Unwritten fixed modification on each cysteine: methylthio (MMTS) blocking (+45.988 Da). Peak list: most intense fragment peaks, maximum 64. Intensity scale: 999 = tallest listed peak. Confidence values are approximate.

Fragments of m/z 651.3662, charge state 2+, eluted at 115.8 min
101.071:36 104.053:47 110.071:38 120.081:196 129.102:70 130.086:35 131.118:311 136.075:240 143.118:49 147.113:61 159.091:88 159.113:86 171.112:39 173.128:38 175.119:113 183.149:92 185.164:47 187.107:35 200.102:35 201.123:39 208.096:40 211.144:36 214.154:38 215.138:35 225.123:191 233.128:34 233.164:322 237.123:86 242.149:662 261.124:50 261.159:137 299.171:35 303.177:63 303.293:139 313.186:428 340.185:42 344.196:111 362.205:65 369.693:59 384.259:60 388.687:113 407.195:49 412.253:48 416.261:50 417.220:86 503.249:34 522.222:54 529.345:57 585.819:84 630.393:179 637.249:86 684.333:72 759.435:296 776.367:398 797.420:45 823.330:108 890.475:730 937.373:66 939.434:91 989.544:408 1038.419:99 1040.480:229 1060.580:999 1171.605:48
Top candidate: LQAVMETLIQR
Confidence in the match: 99%
Molecular formula: C56H100N16O17S
Calculated monoisotopic mass: 1300.7173 Da
Share of listed intensity explained: 54%
Backbone bonds with an ion: 9 of 10
Species: Mus musculus
Residues whose order the peaks leave open: L1-Q2
Peak identities: 101.071 (imm Q) | 104.053 (imm M) | 143.118 (internal AV-CO) | 171.112 (internal AV) | 175.119 (y1) | 200.102 (internal QA) | 214.154 (a2) | 215.138 (internal TL) | 225.123 (b2-NH3) | 242.149 (b2) | 299.171 (internal QAV) | 303.177 (y2) | 313.186 (b3) | 384.259 (a4) | 412.253 (b4) | 416.261 (y3) | 529.345 (y4) | 585.819 (y10-H2O++) | 630.393 (y5) | 759.435 (y6) | 890.475 (y7) | 989.544 (y8) | 1060.580 (y9) | 1171.605 (y10-NH3)
Likely interfering peptide: FITYPFDQNR (2+), giving 261.159 (b2) | 362.205 (b3) | 417.220 (y3) | 776.367 (y6) | 939.434 (y7) | 1040.480 (y8)

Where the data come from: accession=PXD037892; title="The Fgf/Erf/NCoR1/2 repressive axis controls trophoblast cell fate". The material is from Mus musculus. Experimental condition: strain: TSGFP trophoblast stem cell line; material: trophoblast stem cells; genotype: Tbl1x-3xFlag overexpression; treatment: PD0325901; dose: 3 µM; extract: anti-FLAG co-immunoprecipitation of nuclear extract, on-bead digest; method: Q Exactive HF. Proteins were digested with trypsin. Fragmentation | HCD.